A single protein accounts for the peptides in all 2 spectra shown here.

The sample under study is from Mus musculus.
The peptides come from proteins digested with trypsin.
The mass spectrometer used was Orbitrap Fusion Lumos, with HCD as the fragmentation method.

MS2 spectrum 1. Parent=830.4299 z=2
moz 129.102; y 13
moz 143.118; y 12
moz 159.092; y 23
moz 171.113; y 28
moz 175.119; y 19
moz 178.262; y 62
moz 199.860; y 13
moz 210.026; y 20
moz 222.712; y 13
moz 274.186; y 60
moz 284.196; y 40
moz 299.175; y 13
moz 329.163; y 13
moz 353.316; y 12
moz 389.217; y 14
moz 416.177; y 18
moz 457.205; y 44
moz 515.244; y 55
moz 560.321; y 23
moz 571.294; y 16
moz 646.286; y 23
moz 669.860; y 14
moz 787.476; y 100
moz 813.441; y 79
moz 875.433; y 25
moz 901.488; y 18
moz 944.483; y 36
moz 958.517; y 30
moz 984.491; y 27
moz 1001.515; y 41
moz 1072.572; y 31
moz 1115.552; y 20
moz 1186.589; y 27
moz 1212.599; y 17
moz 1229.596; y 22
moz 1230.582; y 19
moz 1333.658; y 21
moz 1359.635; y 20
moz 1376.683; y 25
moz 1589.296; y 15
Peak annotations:
175.119	y1 +R
274.186	y2 +V
389.217	y3 +D
560.321	y4 +K[Carbamyl]
944.483	y7 +PTW
1001.515	y8 +G
1115.552	y9 +N
1229.596	y10 +N
1376.683	y11 +F
171.113	b2 +GI
284.196	b3 +I
813.441	b8
984.491	y8-NH3
1212.599	y10-NH3
1359.635	y11-NH3
143.118	a2
159.092	W immonium
Top candidate: GIIFNNGPTWK[Carbamyl]DVR (prob. 90%)

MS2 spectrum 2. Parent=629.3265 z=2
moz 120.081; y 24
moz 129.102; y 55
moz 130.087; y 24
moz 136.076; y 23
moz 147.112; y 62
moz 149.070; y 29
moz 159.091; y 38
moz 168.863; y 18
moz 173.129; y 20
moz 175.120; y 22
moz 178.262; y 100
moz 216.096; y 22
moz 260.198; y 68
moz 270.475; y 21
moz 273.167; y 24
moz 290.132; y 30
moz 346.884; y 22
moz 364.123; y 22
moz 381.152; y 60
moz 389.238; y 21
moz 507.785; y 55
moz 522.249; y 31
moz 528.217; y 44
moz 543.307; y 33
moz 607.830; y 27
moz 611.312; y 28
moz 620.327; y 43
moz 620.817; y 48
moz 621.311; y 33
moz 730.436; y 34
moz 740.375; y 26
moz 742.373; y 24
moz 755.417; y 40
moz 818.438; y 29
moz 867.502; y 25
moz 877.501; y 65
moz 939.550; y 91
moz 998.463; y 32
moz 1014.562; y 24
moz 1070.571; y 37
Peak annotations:
147.112	y1 +K
260.198	y2 +L
389.238	y3 +E
730.436	y6 +LVE
877.501	y7 +F
1014.562	y8 +H
507.785	y8 2+
543.307	y9 2+ +A
381.152	b3 +[Carbamyl]-EAH
528.217	b4 +F
740.375	b6 +LV
998.463	b8 +EE
129.102	y1-H2O
130.087	y1-NH3
216.096	a2
620.327	precursor-H2O 2+
620.817	precursor-NH3 2+
120.081	F immonium
Top candidate: [Carbamyl]-EAHFLVEELK (prob. 85%)

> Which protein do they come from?
Cytochrome P450 2E1 (Cyp2e1, Q05421).

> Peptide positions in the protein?
GIIFNNGPTWKDVR (113-126), EAHFLVEELK (150-159).

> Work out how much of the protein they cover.
24/493 residues (5%).